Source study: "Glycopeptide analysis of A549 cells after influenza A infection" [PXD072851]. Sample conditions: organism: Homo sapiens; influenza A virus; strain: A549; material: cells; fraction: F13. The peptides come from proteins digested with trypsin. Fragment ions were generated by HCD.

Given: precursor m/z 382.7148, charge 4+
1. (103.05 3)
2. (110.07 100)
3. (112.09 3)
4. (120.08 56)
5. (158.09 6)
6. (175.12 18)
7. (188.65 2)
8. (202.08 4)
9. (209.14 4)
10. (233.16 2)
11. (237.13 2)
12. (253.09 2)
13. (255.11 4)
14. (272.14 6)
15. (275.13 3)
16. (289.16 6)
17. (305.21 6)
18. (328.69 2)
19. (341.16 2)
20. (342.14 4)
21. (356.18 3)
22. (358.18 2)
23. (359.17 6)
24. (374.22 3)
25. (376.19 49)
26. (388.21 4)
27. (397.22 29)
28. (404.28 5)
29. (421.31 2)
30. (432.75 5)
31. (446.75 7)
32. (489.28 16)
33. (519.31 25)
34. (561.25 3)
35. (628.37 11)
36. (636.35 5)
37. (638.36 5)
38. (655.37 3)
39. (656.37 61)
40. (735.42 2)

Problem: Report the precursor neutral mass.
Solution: The neutral mass is 1526.830 Da, from (m/z − 1.00728) × 4.

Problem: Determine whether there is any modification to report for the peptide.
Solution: Yes, the peptide carries a TMTpro tag on the N-terminus.

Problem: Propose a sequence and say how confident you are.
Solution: (tmtpro)-VDHHVFISNR (99%)

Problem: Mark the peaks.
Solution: 175.12 (y_1); 289.16 (y_2); 376.19 (y_3); 489.28 (y_4); 636.35 (y_5); 735.42 (y_6); 404.28 (b_1); 519.31 (b_2); 656.37 (b_3); 328.69 (b_3++); 397.22 (b_4++); 446.75 (b_5++); 158.09 (y_1-NH3); 272.14 (y_2-NH3); 358.18 (y_3-H2O); 359.17 (y_3-NH3); 638.36 (b_3-H2O); 388.21 (b_4-H2O++); 628.37 (a_3); 202.08 (internal SN); 209.14 (internal HV-CO); 237.13 (internal HV); 253.09 (internal DH); 275.13 (internal HH); 110.07 (Imm-H); 112.09 (Imm-R-NH3); 120.08 (Imm-F); 305.21 (tag ion)

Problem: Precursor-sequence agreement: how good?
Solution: Calculation gives m/z 382.7142, hence an error of +1.5 ppm.

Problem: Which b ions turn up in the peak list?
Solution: b1, b2, b3, b4 and b5.

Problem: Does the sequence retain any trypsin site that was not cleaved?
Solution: Zero.

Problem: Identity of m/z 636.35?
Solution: m/z 636.35, ion y_5, the last 5 residues (FISNR), charge 1+.